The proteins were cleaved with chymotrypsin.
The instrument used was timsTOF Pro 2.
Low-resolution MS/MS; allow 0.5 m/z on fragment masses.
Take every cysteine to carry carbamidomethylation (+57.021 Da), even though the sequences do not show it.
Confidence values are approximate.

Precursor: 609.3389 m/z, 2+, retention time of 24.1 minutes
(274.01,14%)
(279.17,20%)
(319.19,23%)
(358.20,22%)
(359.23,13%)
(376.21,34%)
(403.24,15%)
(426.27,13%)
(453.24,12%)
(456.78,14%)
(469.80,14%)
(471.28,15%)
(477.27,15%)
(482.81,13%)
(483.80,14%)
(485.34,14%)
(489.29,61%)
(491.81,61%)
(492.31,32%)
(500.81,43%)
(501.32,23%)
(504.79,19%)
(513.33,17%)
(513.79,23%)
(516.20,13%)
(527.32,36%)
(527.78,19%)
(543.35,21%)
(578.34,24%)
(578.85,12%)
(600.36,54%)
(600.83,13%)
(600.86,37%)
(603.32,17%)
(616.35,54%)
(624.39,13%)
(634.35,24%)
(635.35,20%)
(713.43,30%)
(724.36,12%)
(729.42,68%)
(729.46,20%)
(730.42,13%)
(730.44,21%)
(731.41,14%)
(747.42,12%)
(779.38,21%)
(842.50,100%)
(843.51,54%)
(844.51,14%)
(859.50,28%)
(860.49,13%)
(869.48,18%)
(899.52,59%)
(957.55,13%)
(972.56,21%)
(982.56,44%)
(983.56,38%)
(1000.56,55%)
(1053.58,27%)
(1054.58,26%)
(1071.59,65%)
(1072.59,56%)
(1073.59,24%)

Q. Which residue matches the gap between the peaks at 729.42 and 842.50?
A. gap=113.08; residue=leucine or isoleucine (L/I); residue mass=113.08

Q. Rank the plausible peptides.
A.
1) SGTIKEILGTAQ (prob. 0.99)

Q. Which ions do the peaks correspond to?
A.
ion	m/z
y3	319.19
y4	376.21
y5	489.29
y7	731.41
y8	859.50
y9	972.56
y10	1073.59
b4	359.23
b6	616.35
b7	729.42
b8	842.50
b9	899.52
b10	1000.56
b10++	500.81
b11	1071.59
y4-H2O	358.20
y5-H2O	471.28
b10-H2O	982.56
b11-H2O	1053.58
prec-H2O++	600.36
b8 13C	843.51
y8 13C	860.49
b11 13C	1072.59

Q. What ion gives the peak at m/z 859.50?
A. Ion: y8. m/z: 859.50. Corresponds to the last 8 residues (KEILGTAQ), charge 1+.

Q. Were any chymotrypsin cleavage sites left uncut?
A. 1 missed: after L8.

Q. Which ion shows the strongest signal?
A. Ion: b8. m/z: 842.50. Corresponds to the first 8 residues (SGTIKEIL), charge 1+.

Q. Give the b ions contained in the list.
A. b4, b6, b7, b8, b9, b10 and b11.